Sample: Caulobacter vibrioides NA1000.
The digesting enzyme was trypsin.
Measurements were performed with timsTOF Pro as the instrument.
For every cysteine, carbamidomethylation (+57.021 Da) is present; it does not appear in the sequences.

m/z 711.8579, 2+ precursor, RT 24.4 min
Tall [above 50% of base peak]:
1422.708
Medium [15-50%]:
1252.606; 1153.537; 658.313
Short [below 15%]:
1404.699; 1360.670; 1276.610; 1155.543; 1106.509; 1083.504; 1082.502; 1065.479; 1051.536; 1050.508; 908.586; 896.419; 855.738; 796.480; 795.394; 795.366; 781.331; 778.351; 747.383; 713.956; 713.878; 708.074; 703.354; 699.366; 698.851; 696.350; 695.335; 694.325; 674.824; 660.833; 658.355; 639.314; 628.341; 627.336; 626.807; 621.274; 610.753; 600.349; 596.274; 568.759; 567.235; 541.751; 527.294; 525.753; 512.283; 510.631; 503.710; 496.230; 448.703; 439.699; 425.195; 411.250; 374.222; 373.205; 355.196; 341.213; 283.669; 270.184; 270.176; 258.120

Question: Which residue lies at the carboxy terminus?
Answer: K = lysine.

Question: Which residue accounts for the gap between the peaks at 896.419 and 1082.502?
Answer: The residue mass of tryptophan (W) is 186.079, which matches the gap of 186.083.

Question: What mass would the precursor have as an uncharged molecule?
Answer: 1421.701 Da, found by subtracting 1.00728 from the m/z and multiplying the difference by 2.

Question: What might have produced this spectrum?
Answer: GLVAWTHGNNPEK
Confidence: 99%
Competing matches: n/a

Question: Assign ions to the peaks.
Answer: 373.21 -> y3 +PEK | 658.31 -> y6 +GNN | 795.37 -> y7 +H | 896.42 -> y8 +T | 1082.50 -> y9 +W | 541.75 -> y9++ | 1153.54 -> y10 +A | 1252.61 -> y11 +V | 626.81 -> y11++ | 270.18 -> b3 +GLV | 341.21 -> b4 +A | 527.29 -> b5 +W | 628.34 -> b6 +T | 1050.51 -> b10 | 525.75 -> b10++ | 1276.61 -> b12 +PE | 355.20 -> y3-H2O | 778.35 -> y7-NH3 | 1065.48 -> y9-NH3 | 568.76 -> y10-NH3++ | 674.82 -> y12-NH3++ | 747.38 -> b7-H2O | 600.35 -> a6 | 703.35 -> precursor-NH3++ | 1422.71 -> precursor | 258.12 -> internal AW | 496.23 -> internal AWTH

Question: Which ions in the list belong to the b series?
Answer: b3, b4, b5, b6, b10 and b12.

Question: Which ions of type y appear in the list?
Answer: y3, y6, y7, y8, y9, y10 and y11.

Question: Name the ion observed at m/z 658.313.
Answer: The ion y6 accounts for m/z 658.313: the last 6 residues (GNNPEK), charge 1+.